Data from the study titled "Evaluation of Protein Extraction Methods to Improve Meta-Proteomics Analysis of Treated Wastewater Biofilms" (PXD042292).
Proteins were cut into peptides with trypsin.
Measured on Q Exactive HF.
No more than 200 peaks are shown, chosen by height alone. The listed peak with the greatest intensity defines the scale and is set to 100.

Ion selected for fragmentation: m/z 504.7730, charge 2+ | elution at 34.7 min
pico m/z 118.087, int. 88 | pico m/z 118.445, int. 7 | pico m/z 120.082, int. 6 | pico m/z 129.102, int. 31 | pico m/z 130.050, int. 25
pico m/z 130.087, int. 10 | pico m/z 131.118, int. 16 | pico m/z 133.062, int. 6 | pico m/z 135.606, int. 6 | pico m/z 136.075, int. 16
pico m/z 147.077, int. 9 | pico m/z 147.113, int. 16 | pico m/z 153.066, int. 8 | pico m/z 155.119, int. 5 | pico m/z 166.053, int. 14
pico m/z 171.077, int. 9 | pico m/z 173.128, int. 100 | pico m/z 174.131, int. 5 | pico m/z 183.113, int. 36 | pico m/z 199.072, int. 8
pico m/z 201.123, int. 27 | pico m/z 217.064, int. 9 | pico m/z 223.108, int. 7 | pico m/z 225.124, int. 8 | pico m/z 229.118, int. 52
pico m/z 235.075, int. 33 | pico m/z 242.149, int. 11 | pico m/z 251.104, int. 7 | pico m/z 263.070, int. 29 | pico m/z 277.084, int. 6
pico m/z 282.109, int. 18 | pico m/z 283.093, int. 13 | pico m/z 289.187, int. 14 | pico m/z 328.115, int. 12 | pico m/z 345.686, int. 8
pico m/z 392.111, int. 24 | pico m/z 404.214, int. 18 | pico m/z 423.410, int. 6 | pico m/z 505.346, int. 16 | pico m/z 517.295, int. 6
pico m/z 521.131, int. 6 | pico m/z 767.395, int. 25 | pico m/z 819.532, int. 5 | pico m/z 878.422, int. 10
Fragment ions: 129.10 [y1-H2O+], 130.09 [y1-NH3+], 136.08 [immonium Y], 147.11 [y1+], 201.12 [y2-NH3+], 225.12 [b2-NH3+], 242.15 [b2+], 289.19 [y3+], 404.21 [y4+], 517.30 [y5+], 767.40 [y7+], 878.42 [y8-NH3+]
Sequences that fit:
1. IQSYIDAAK 99%
Modified residues: none | Chemical formula: C45H73N11O15 | Precursor error: +2.7 ppm | Bond coverage: 5 of 8 | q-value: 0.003 | Organism: Staphylococcus aureus | Measured neutral mass: 1007.531 Da | Stretches of unproven order: I1-Q2, S3-Y4